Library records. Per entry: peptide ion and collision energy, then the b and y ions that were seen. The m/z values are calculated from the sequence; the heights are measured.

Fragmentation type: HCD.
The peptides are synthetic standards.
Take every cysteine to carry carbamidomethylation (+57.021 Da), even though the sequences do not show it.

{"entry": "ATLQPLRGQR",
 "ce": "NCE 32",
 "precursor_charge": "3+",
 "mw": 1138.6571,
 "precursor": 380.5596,
 "ms2": [[173.0921, 12, "b(2)"], [175.1190, 17, "y(1)"], [258.6537, 3, "y(4)^2"], [303.1775, 1, "y(2)"], [315.1957, 2, "y(5)^2"], [360.1990, 11, "y(3)"], [363.7221, 81, "y(6)^2"], [414.2347, 1, "b(4)"], [427.7514, 40, "y(7)^2"], [484.2934, 100, "y(8)^2"], [516.3001, 1, "y(4)"], [534.8173, 40, "y(9)^2"], [629.3842, 1, "y(5)"], [726.4370, 9, "y(6)"]]}

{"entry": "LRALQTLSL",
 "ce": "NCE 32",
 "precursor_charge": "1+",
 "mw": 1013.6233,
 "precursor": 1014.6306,
 "ms2": [[219.1339, 2, "y(2)"], [270.1924, 7, "b(2)"], [341.2296, 4, "b(3)"], [454.3136, 5, "b(4)"], [582.3722, 5, "b(5)"], [683.4199, 6, "b(6)"], [796.5040, 6, "b(7)"], [883.5359, 11, "b(8)"], [901.5466, 100, "y(8)"]]}

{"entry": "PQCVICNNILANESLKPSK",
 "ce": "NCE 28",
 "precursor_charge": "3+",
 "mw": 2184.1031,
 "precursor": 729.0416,
 "ms2": [[147.1128, 10, "y(1)"], [226.1186, 41, "b(2)"], [234.1448, 7, "y(2)"], [331.1976, 79, "y(3)"], [386.1493, 25, "b(3)"], [451.7507, 9, "y(8)^2"], [459.2926, 22, "y(4)"], [485.2177, 50, "b(4)"], [487.2693, 14, "y(9)^2"], [543.8113, 22, "y(10)^2"], [572.3766, 7, "y(5)"], [598.3018, 76, "b(5)"], [600.3533, 4, "y(11)^2"], [657.3748, 2, "y(12)^2"], [659.4086, 22, "y(6)"], [714.3963, 7, "y(13)^2"], [758.3324, 20, "b(6)"], [788.4512, 17, "y(7)"], [794.4116, 19, "y(14)^2"], [850.9536, 19, "y(15)^2"], [872.3753, 15, "b(7)"], [900.4879, 14, "y(16)^2"], [902.4942, 48, "y(8)"], [973.5313, 100, "y(9)"], [980.5032, 52, "y(17)^2"], [986.4183, 66, "b(8)"], [1044.5325, 8, "y(18)^2"], [1086.6154, 100, "y(10)"], [1099.5023, 32, "b(9)"], [1199.6995, 8, "y(11)"], [1212.5864, 7, "b(10)"], [1283.6235, 3, "b(11)"], [1313.7423, 3, "y(12)"], [1427.7853, 3, "y(13)"], [1587.8159, 2, "y(14)"]]}

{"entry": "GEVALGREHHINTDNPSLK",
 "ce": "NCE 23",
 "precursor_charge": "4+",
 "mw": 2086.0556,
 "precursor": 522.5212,
 "ms2": [[147.1128, 2, "y(1)"], [187.0713, 27, "b(2)"], [222.6445, 3, "y(4)^2"], [260.1969, 1, "y(2)"], [279.6659, 1, "y(5)^2"], [286.1397, 5, "b(3)"], [347.2289, 1, "y(3)"], [357.1768, 1, "b(4)"], [387.7032, 1, "y(7)^2"], [438.5618, 1, "b(12)^3"], [444.2816, 4, "y(4)"], [444.7247, 1, "y(8)^2"], [470.2609, 1, "b(5)"], [472.2444, 1, "b(13)^3"], [501.2667, 2, "y(9)^2"], [510.5867, 5, "b(14)^3"], [539.9412, 6, "y(14)^3"], [543.7756, 1, "b(10)^2"], [548.6010, 1, "b(15)^3"], [558.3246, 4, "y(5)"], [569.7962, 2, "y(10)^2"], [577.6359, 9, "y(15)^3"], [601.3150, 48, "y(16)^3"], [634.3378, 100, "y(17)^3"], [638.3256, 1, "y(11)^2"], [657.3391, 1, "b(12)^2"], [673.3515, 1, "y(6)"], [677.3520, 1, "y(18)^3"], [765.3764, 1, "b(14)^2"], [774.3992, 1, "y(7)"], [822.3979, 1, "b(15)^2"], [888.4421, 1, "y(8)"]]}

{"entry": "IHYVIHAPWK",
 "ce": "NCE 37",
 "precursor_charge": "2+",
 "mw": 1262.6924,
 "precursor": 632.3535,
 "ms2": [[147.1128, 11, "y(1)"], [251.1503, 100, "b(2)"], [333.1921, 24, "y(2)"], [376.2161, 2, "y(6)^2"], [382.2161, 3, "b(6)^2"], [414.2136, 45, "b(3)"], [417.7347, 3, "b(7)^2"], [430.2449, 64, "y(3)"], [501.2820, 29, "y(4)"], [507.2820, 1, "y(8)^2"], [513.2820, 44, "b(4)"], [575.8115, 9, "y(9)^2"], [626.3661, 7, "b(5)"], [638.3409, 13, "y(5)"], [751.4250, 8, "y(6)"], [763.4250, 3, "b(6)"], [834.4621, 4, "b(7)"], [850.4934, 12, "y(7)"], [1013.5567, 17, "y(8)"]]}

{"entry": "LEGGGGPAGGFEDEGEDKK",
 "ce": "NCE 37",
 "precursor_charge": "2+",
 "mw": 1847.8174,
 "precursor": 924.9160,
 "ms2": [[147.1128, 20, "y(1)"], [243.1339, 34, "b(2)"], [275.2078, 63, "y(2)"], [300.1554, 8, "b(3)"], [390.2347, 33, "y(3)"], [471.2198, 5, "b(6)"], [519.2773, 8, "y(4)"], [568.2725, 2, "b(7)"], [576.2988, 52, "y(5)"], [605.7648, 7, "y(11)^2"], [641.2833, 9, "y(12)^2"], [689.8097, 30, "y(13)^2"], [705.3414, 55, "y(6)"], [718.3204, 12, "y(14)^2"], [746.8312, 5, "y(15)^2"], [775.3419, 3, "y(16)^2"], [803.8526, 10, "y(17)^2"], [820.3683, 43, "y(7)"], [868.3739, 3, "y(18)^2"], [949.4109, 30, "y(8)"], [1096.4794, 23, "y(9)"], [1153.5007, 44, "y(10)"], [1210.5222, 100, "y(11)"], [1281.5593, 30, "y(12)"], [1378.6121, 33, "y(13)"], [1435.6335, 13, "y(14)"], [1492.6550, 9, "y(15)"], [1606.6980, 13, "y(17)"]]}

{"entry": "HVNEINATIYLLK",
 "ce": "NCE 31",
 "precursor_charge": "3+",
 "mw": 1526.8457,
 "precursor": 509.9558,
 "ms2": [[147.1128, 16, "y(1)"], [187.1441, 8, "y(3)^2"], [237.1346, 20, "b(2)"], [240.6137, 1, "b(4)^2"], [260.1969, 15, "y(2)"], [297.1557, 3, "b(5)^2"], [325.2178, 2, "y(5)^2"], [351.1775, 11, "b(3)"], [354.1772, 3, "b(6)^2"], [373.2809, 11, "y(3)"], [375.7416, 1, "y(6)^2"], [389.6957, 4, "b(7)^2"], [440.2196, 2, "b(8)^2"], [480.2201, 100, "b(4)"], [536.3442, 34, "y(4)"], [593.3042, 25, "b(5)"], [649.4283, 25, "y(5)"], [707.3471, 18, "b(6)"], [750.4760, 23, "y(6)"], [778.3842, 5, "b(7)"], [821.5131, 15, "y(7)"], [879.4319, 2, "b(8)"], [935.5560, 18, "y(8)"]]}

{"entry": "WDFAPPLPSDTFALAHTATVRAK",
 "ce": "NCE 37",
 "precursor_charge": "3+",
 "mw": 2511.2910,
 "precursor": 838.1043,
 "ms2": [[147.1128, 7, "y(1)"], [302.1135, 100, "b(2)"], [374.2510, 5, "y(3)"], [442.2591, 6, "y(8)^2"], [449.1819, 29, "b(3)"], [473.3195, 3, "y(4)"], [477.7776, 3, "y(9)^2"], [569.8382, 2, "y(11)^2"], [574.3671, 5, "y(5)"], [643.3724, 2, "y(12)^2"], [645.4042, 17, "y(6)"], [693.8962, 5, "y(13)^2"], [746.4519, 26, "y(7)"], [751.4097, 2, "y(14)^2"], [794.9257, 4, "y(15)^2"], [843.4521, 31, "y(16)^2"], [883.5108, 29, "y(8)"], [899.9941, 5, "y(17)^2"], [948.5205, 8, "y(18)^2"], [954.5479, 23, "y(9)"], [997.0469, 32, "y(19)^2"], [1067.6320, 14, "y(10)"], [1138.6691, 13, "y(11)"], [1183.6000, 2, "b(22)^2"], [1285.7375, 7, "y(12)"], [1386.7852, 11, "y(13)"], [1501.8121, 3, "y(14)"], [1685.8970, 19, "y(16)"], [1798.9810, 3, "y(17)"]]}

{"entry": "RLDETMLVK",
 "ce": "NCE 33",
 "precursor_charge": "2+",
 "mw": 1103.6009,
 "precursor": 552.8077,
 "ms2": [[147.1128, 48, "y(1)"], [246.1812, 27, "y(2)"], [270.1924, 1, "b(2)"], [359.2653, 6, "y(3)"], [373.6787, 1, "b(6)^2"], [385.2194, 11, "b(3)"], [430.2207, 2, "b(7)^2"], [490.3058, 1, "y(4)"], [514.2620, 8, "b(4)"], [591.3535, 2, "y(5)"], [615.3097, 28, "b(5)"], [720.3961, 2, "y(6)"], [746.3502, 90, "b(6)"], [835.4230, 2, "y(7)"], [859.4342, 100, "b(7)"], [948.5070, 2, "y(8)"], [958.5026, 36, "b(8)"]]}

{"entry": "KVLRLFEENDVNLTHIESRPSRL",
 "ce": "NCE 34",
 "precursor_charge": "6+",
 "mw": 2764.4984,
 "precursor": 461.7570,
 "ms2": [[132.1019, 21, "y(1)"], [228.1707, 5, "b(2)"], [236.6475, 2, "y(4)^2"], [249.1815, 2, "b(4)^2"], [288.2030, 1, "y(2)"], [305.7236, 3, "b(5)^2"], [341.2547, 1, "b(3)"], [358.2141, 48, "y(6)^2"], [365.5403, 40, "y(9)^3"], [375.2350, 4, "y(3)"], [379.2578, 11, "b(6)^2"], [399.2229, 36, "y(10)^3"], [415.5593, 5, "b(10)^3"], [422.7354, 32, "y(7)^2"], [436.9176, 16, "y(11)^3"], [443.7791, 19, "b(7)^2"], [472.2878, 14, "y(4)"], [474.9319, 44, "y(12)^3"], [479.2774, 50, "y(8)^2"], [497.3558, 5, "b(4)"], [507.9547, 6, "y(13)^3"], [508.3004, 26, "b(8)^2"], [546.2971, 3, "y(14)^3"], [547.8069, 71, "y(9)^2"], [565.3218, 20, "b(9)^2"], [598.3307, 100, "y(10)^2"], [610.4399, 3, "b(5)"], [622.8353, 47, "b(10)^2"], [654.8727, 11, "y(11)^2"], [711.8942, 13, "y(12)^2"], [715.4210, 2, "y(6)"], [757.5083, 3, "b(6)"], [886.5509, 4, "b(7)"], [1015.5935, 4, "b(8)"]]}

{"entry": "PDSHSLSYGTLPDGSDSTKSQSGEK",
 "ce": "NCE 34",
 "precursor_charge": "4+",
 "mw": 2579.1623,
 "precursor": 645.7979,
 "ms2": [[147.1128, 26, "y(1)"], [213.0870, 13, "b(2)"], [276.1554, 6, "y(2)"], [333.1768, 5, "y(3)"], [362.6667, 4, "b(7)^2"], [404.1897, 3, "y(12)^3"], [420.2089, 7, "y(4)"], [437.1779, 4, "b(4)"], [474.8830, 26, "y(14)^3"], [476.2407, 7, "y(9)^2"], [523.2329, 6, "b(10)^2"], [524.2100, 5, "b(5)"], [605.7809, 23, "y(12)^2"], [628.3013, 5, "b(12)^2"], [635.2995, 18, "y(6)"], [637.2940, 23, "b(6)"], [663.2944, 24, "y(13)^2"], [711.8208, 100, "y(14)^2"], [715.3378, 4, "y(21)^3"], [724.3260, 7, "b(7)"], [763.3945, 8, "y(7)"], [768.3629, 6, "y(15)^2"], [944.4108, 6, "b(9)"], [1045.4585, 11, "b(10)"], [1158.5426, 5, "b(11)"], [1210.5546, 6, "y(12)"]]}

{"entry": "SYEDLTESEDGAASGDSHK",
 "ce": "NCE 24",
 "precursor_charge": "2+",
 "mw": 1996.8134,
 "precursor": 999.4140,
 "ms2": [[380.1452, 22, "b(3)"], [495.1722, 33, "b(4)"], [543.2521, 31, "y(5)"], [630.2842, 43, "y(6)"], [701.3213, 37, "y(7)"], [709.3039, 37, "b(6)"], [809.8450, 42, "y(16)^2"], [829.3799, 53, "y(9)"], [874.3663, 77, "y(17)^2"], [944.4068, 44, "y(10)"], [1073.4495, 30, "y(11)"], [1160.4814, 90, "y(12)"], [1289.5240, 62, "y(13)"], [1390.5717, 100, "y(14)"], [1503.6558, 22, "y(15)"]]}